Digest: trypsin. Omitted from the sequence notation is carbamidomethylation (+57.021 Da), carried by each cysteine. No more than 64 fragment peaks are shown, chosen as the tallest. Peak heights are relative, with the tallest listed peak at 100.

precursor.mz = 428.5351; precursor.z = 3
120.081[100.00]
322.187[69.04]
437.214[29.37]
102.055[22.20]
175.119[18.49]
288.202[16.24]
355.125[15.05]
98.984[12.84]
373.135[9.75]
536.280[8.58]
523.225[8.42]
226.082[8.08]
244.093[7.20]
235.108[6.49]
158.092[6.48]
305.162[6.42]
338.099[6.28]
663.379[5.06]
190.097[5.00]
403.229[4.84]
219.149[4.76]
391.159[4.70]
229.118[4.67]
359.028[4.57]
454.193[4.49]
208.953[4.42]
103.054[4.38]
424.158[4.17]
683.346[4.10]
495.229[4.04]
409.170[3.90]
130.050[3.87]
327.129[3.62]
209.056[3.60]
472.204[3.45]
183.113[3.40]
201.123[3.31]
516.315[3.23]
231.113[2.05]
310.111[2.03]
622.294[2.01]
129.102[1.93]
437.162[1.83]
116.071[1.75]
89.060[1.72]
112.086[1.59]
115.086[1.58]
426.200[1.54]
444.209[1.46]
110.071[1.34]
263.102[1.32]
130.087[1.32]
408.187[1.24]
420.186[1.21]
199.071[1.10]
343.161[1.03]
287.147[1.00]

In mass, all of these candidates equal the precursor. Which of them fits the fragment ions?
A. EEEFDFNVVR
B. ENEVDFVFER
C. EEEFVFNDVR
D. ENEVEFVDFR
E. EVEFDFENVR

Candidate D.

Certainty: 99%
Fragment assignments: 102.055 a1, 112.086 imm(R-NH3), 120.081 imm(F), 158.092 y1-NH3, 175.119 y1, 201.123 internal-EV-CO, 226.082 b2-H2O, 229.118 internal-EV, 235.108 internal-DF-CO, 244.093 b2, 263.102 internal-DF, 305.162 y2-NH3, 322.187 y2, 343.161 internal-NEV, 355.125 b3-H2O, 373.135 b3, 420.186 y3-NH3, 437.214 y3, 444.209 a4, 454.193 b4-H2O, 472.204 b4, 536.280 y4, 683.346 y5